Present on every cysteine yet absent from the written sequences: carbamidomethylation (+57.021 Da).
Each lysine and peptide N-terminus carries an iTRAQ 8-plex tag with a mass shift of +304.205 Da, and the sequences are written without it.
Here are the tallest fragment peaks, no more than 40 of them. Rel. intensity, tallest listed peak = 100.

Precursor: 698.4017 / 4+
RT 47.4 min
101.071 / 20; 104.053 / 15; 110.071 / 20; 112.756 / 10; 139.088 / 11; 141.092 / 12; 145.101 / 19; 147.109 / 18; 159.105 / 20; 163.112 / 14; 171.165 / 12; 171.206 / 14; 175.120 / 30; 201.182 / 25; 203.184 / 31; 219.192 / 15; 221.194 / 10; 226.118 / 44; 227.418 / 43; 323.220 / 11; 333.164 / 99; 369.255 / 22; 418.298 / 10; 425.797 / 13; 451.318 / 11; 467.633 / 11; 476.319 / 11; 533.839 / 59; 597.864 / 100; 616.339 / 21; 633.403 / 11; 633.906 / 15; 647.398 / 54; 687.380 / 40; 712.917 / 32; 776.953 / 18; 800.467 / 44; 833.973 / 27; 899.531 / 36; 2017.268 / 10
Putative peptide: KLTDQVMQNPQVLAALQER (prob. 0.99)
Mods: only the fixed ones | Chemical formula: C107[13C]14H208N34[15N]2O36S | Theoretical neutral mass: 2789.5683 Da | Precursor mass error: +3.4 ppm | Bonds covered: 14 of 18 | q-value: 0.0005 | Measured neutral mass: 2789.578 Da | Specificity: one end was not made by the enzyme | Order not shown by the fragments: P10-Q11, A15-E18
Interpreted peaks: 175.120 [y1]; 616.339 [y5]; 687.380 [y6]; 800.467 [y7]; 899.531 [y8]; 369.255 [b1++]; 425.797 [b2++]; 476.319 [b3++]; 533.839 [b4++]; 597.864 [b5++]; 647.398 [b6++]; 712.917 [b7++]; 776.953 [b8++]; 833.973 [b9++]; 226.118 [internal-PQ]; 101.071 [Q immonium]; 104.053 [M immonium]

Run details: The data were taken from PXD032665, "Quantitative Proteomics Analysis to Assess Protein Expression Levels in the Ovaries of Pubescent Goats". Organism of origin: Capra hircus. Experimental condition: strain: Anhui white goat; material: ovary; itraq mix: prepubertal and pubertal ovaries. For digestion, trypsin was used. Acquisition was done on Q Exactive HF.